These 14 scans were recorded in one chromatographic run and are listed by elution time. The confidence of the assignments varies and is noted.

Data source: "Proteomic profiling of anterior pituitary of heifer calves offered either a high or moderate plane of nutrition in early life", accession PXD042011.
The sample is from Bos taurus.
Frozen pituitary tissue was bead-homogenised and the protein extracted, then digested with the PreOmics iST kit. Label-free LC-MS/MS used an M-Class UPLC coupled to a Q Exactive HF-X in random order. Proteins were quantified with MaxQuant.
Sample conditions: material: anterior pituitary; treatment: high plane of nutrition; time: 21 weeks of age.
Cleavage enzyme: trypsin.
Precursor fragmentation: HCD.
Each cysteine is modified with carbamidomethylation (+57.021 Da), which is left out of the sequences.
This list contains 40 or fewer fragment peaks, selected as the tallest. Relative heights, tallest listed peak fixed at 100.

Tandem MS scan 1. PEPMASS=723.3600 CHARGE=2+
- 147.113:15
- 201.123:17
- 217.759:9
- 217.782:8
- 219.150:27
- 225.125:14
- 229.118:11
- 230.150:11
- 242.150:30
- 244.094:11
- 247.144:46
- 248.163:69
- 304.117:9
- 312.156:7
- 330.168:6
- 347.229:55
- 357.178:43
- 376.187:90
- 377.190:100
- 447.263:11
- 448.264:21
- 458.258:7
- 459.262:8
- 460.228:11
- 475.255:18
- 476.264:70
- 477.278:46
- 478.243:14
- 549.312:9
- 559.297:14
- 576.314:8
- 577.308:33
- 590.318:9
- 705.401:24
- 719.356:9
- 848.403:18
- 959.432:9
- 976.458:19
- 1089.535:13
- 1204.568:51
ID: LQDLQEENESLK
Chance of being right: 0.99
Also possible: -
Theoretical neutral mass: 1444.7046 Da | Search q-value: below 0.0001 | Measured neutral mass: 1444.705 Da | Order not fixed by the main ion series: L1-Q2, S10-L11
Matched peaks: y1 147.113, b2-NH3 225.125, b2 242.150, int(ESL-H2O) 312.156, int(ESL) 330.168, y3 347.229, b3 357.178, y4-H2O 458.258, y4 476.264, y5 590.318, y6 719.356, y7 848.403, y8-NH3 959.432, y8 976.458, y9 1089.535, y10 1204.568

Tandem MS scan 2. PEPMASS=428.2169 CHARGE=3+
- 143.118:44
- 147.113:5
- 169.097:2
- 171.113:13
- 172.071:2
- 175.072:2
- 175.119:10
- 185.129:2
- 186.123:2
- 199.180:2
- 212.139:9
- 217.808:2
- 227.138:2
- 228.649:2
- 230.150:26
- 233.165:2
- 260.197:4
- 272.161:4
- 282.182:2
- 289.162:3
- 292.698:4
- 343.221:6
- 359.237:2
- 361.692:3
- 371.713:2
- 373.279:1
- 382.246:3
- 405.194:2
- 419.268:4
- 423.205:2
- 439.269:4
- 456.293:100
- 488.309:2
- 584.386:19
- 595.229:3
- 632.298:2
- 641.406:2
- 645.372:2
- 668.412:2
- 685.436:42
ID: KYMEENDLLK
Chance of being right: 0.90
Also possible: -
Theoretical neutral mass: 1281.6275 Da | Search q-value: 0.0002 | Measured neutral mass: 1281.629 Da | Order not fixed by the main ion series: K1-M3, E4-N6
Matched peaks: y1 147.113, y2 260.197, y3 373.279, b3-H2O 405.194, b3 423.205, y4 488.309

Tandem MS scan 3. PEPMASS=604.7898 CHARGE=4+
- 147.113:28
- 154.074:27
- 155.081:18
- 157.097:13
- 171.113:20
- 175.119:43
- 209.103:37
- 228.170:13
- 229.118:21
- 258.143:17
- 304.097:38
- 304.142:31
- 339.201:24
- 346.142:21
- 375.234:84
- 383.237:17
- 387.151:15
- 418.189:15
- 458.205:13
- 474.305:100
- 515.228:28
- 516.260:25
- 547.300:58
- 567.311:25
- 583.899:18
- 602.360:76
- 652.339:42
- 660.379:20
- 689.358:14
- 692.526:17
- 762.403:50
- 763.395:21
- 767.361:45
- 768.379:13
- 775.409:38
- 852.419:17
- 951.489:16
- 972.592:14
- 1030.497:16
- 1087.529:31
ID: AHPLQLDPSSDSSNSIDGPDHVK
Chance of being right: 0.90
Also possible: -
Theoretical neutral mass: 2415.1302 Da | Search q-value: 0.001 | Measured neutral mass: 2415.130 Da | Order not fixed by the main ion series: A1-H2, P3-Q5, P8-I16, G18-D20, H21-V22
Matched peaks: y1 147.113, b2 209.103, y2-H2O 228.170, int(PLQ) 339.201, y3 383.237, int(DPSS) 387.151, b5 547.300, int(PLQLD) 567.311, y6 652.339, b6 660.379, y7 767.361, b7 775.409

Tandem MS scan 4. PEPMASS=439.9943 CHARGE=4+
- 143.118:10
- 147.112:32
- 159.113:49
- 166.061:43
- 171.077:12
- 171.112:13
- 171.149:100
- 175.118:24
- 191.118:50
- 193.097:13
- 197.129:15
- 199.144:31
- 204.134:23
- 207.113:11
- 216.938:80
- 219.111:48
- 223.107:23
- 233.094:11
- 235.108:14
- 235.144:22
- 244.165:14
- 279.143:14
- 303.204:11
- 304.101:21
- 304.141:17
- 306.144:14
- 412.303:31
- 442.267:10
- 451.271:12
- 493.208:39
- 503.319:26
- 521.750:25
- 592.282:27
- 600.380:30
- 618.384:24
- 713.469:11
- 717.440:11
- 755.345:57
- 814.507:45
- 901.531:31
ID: TRRDEPTGEVLSLVGK
Chance of being right: 0.90
Also possible: -
Theoretical neutral mass: 1755.9479 Da | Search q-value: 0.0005 | Measured neutral mass: 1755.948 Da | Order not fixed by the main ion series: T1-T7, G8-E9, V10-L11, S12-L13
Matched peaks: y1 147.112, y2 204.134, y3 303.204, y9-H2O++ 442.267, y9++ 451.271, y5 503.319, b9++ 521.750, y9 901.531

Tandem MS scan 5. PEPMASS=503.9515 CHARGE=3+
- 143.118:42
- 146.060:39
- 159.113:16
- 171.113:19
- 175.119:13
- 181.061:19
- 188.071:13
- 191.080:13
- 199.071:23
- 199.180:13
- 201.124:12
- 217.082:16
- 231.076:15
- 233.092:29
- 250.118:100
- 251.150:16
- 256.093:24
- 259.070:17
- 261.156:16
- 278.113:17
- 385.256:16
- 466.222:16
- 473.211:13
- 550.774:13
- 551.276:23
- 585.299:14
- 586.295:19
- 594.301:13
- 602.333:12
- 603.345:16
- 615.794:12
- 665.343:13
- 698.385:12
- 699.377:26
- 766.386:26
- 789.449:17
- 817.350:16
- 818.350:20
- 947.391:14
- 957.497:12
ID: RNSDLLLLVDSHK
Chance of being right: 0.90
Also possible: -
Theoretical neutral mass: 1508.8311 Da | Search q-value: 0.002 | Measured neutral mass: 1508.833 Da | Order not fixed by the main ion series: R1-D4, V9-K13
Matched peaks: b4 473.211, y5 585.299, b5 586.295, y6 698.385, b6 699.377

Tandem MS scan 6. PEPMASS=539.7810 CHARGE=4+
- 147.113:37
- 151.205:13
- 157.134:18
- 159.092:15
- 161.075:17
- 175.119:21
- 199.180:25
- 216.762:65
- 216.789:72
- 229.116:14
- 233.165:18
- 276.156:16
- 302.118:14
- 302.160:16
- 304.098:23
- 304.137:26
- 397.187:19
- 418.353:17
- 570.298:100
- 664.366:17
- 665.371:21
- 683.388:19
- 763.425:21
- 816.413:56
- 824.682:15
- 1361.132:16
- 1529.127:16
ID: NRDLAIQLGMLDPAEKDEK
Chance of being right: 0.90
Also possible: -
Theoretical neutral mass: 2155.0943 Da | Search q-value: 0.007 | Measured neutral mass: 2155.095 Da | Order not fixed by the main ion series: N1-A5, Q7-D12, P13-D17
Matched peaks: y1 147.113, y2 276.156, b5 570.298, b6-H2O 665.371, b6 683.388, y7 816.413

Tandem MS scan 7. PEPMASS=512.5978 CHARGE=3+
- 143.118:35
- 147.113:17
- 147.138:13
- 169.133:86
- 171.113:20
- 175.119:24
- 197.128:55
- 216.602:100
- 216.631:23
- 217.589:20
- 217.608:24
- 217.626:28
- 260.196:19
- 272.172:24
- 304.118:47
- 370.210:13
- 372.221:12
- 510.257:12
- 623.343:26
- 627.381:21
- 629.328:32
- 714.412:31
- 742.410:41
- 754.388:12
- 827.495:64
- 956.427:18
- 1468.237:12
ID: SGKPPISDMFTDLK
Chance of being right: 0.90
Also possible: -
Theoretical neutral mass: 1534.7701 Da | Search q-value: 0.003 | Measured neutral mass: 1534.772 Da | Order not fixed by the main ion series: S1-P4, P5-I6, S7-D8, F10-D12
Matched peaks: y1 147.113, y2 260.196, b4 370.210, y5 623.343, y6 754.388, y8 956.427

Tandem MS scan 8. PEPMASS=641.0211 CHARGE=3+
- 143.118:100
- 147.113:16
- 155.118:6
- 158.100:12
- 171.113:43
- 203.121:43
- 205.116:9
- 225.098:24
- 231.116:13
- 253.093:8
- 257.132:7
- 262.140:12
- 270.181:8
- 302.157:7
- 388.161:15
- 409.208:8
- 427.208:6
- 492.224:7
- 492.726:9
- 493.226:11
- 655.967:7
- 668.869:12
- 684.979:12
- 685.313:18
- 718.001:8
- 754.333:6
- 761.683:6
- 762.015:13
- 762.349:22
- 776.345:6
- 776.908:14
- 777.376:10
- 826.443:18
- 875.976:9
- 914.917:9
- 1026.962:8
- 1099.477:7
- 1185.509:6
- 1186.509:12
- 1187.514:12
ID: GLVVTDLRAEDVVLEHR
Chance of being right: 0.90
Also possible: -
Theoretical neutral mass: 1920.0429 Da | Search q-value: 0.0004 | Measured neutral mass: 1920.041 Da | Order not fixed by the main ion series: G1-L2, T5-D6, L7-R17
Matched peaks: a2 143.118, b2 171.113, b3 270.181, y11++ 668.869, y13++ 776.908, y14++ 826.443, y15++ 875.976

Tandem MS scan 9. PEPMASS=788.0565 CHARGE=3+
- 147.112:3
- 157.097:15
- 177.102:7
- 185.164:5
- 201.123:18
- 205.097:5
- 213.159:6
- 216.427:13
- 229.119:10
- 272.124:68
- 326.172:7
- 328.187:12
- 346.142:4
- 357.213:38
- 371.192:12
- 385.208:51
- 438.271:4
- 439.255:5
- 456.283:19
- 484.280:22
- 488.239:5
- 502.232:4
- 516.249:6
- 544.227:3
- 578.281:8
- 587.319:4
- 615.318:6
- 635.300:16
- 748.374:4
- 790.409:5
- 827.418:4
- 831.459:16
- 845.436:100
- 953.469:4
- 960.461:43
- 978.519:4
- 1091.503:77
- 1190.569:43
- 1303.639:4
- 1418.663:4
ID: APQGPPEIYSDTQFPSLQSTAK
Chance of being right: 0.60
Also possible: none of these, 0.40
Measured neutral mass: 2361.148 Da
Matched peaks: y1 147.112, y2-NH3 201.123, b8 790.409, y8 831.459, b9 953.469, y9 978.519
Probably co-isolated: GVDIVMDPLGGSDTAK (2+, m/z 787.89): b2 157.097, b3 272.124, b4 385.208, y6 578.281, b6 615.318, y7 635.300, y9 845.436, y10 960.461, y11 1091.503, y12 1190.569

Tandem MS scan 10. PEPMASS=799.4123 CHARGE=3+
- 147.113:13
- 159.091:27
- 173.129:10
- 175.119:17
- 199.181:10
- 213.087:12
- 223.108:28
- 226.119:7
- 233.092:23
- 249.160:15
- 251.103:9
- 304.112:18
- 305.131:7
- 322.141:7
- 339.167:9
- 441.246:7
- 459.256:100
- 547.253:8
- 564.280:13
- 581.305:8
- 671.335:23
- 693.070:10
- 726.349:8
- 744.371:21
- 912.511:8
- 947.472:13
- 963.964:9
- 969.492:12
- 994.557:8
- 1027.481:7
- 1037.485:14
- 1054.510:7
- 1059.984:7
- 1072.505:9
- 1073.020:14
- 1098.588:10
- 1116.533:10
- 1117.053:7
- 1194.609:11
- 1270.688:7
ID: [Gln->pyro-Glu]-QLNNKYPDAVATWLKPDPSQK
Chance of being right: 0.99
Also possible: -
Theoretical neutral mass: 2395.2172 Da | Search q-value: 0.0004 | Measured neutral mass: 2395.215 Da | Order not fixed by the main ion series: Q1-N3, N4-K5, P7-A9, A11-T12, L14-K15, P16-D17, P18-Q20
Matched peaks: y1 147.113, imm(W) 159.091, int(PD) 213.087, b3-NH3 322.141, b3 339.167, y4-H2O 441.246, y4 459.256, b5-NH3 564.280, b5 581.305, y6 671.335, b6-H2O 726.349, b6 744.371, y8 912.511, b17++ 969.492, b9 1027.481, y9 1098.588, b20-NH3++ 1117.053, y11 1270.688

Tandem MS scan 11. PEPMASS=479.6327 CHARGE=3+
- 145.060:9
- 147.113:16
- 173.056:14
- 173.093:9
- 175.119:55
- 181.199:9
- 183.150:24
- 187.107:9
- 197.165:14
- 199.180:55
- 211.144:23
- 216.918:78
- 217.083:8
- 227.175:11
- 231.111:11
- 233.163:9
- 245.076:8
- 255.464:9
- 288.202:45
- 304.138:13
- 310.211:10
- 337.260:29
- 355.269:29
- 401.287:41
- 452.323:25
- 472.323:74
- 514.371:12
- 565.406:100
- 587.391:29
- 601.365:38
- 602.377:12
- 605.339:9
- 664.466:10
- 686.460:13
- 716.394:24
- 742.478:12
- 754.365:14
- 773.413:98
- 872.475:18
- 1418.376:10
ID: KLLPLVGDEALIR
Chance of being right: 0.99
Also possible: -
Theoretical neutral mass: 1435.8762 Da | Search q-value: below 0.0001 | Measured neutral mass: 1435.876 Da | Order not fixed by the main ion series: K1-L3
Matched peaks: int(GD-CO) 145.060, int(GD) 173.056, y1 175.119, int(LP-CO) 183.150, int(LL-CO) 199.180, int(LP) 211.144, int(DE-CO) 217.083, int(LL) 227.175, int(DE) 245.076, y2 288.202, int(PLV) 310.211, b3-H2O 337.260, b3 355.269, y3 401.287, b4 452.323, y4 472.323, b5 565.406, y5 601.365, y6 716.394, y7 773.413, y8 872.475

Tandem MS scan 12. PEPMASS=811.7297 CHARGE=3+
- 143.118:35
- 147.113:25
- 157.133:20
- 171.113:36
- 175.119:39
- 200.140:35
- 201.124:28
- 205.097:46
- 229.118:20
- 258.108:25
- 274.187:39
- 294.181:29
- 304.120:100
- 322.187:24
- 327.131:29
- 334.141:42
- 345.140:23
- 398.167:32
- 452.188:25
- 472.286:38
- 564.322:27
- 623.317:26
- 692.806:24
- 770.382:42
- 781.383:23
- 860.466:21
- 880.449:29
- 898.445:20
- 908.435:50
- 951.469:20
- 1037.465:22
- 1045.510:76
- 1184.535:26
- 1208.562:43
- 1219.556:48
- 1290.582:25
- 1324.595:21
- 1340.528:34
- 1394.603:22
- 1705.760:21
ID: HVDVLNLCVAQFEPDSADYIK
Chance of being right: 0.90
Also possible: -
Theoretical neutral mass: 2432.1682 Da | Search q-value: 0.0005 | Measured neutral mass: 2432.167 Da | Order not fixed by the main ion series: H1-L5, N6-C8, V9-Q11, P14-I20
Matched peaks: y1 147.113, b5 564.322, y8 908.435, b8 951.469, y9 1037.465, y10 1184.535

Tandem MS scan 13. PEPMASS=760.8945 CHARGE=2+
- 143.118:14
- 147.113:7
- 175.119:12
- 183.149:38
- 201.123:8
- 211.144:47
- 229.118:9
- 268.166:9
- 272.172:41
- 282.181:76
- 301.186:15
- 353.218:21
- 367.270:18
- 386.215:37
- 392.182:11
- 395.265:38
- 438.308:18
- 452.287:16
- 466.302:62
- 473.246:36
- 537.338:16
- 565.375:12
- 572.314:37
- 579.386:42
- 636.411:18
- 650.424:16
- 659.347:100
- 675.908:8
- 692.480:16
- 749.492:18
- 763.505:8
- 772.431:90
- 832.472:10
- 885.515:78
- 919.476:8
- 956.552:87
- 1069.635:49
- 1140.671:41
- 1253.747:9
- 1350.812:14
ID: IPDYLWLGLDGMK
Chance of being right: 0.90
Also possible: -
Theoretical neutral mass: 1519.7745 Da | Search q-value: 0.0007 | Measured neutral mass: 1519.774 Da | Order not fixed by the main ion series: I1-P2, D3-L5, W6-M12
Matched peaks: y1 147.113, a2 183.149, b2 211.144, y8 919.476

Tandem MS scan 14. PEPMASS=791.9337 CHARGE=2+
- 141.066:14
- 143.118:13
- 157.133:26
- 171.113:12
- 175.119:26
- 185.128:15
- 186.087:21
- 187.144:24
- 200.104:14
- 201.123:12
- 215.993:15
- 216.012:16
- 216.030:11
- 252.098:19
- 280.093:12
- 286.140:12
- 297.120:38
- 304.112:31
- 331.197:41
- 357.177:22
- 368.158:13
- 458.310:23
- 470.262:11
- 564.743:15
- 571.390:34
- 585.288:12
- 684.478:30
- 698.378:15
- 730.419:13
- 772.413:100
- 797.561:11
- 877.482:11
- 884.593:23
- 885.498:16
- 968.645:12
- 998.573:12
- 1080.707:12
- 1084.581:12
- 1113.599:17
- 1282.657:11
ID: AIDGLDLLPAMLQGR
Chance of being right: 0.99
Also possible: -
Theoretical neutral mass: 1581.8549 Da | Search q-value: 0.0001 | Measured neutral mass: 1581.853 Da | Order not fixed by the main ion series: A1-I2, D3-G4, P9-G14
Matched peaks: a2 157.133, y1 175.119, b2 185.128, int(IDG) 286.140, b4 357.177, b5 470.262, b6 585.288, b7 698.378, y7 772.413, y8 885.498, y9 998.573, y10 1113.599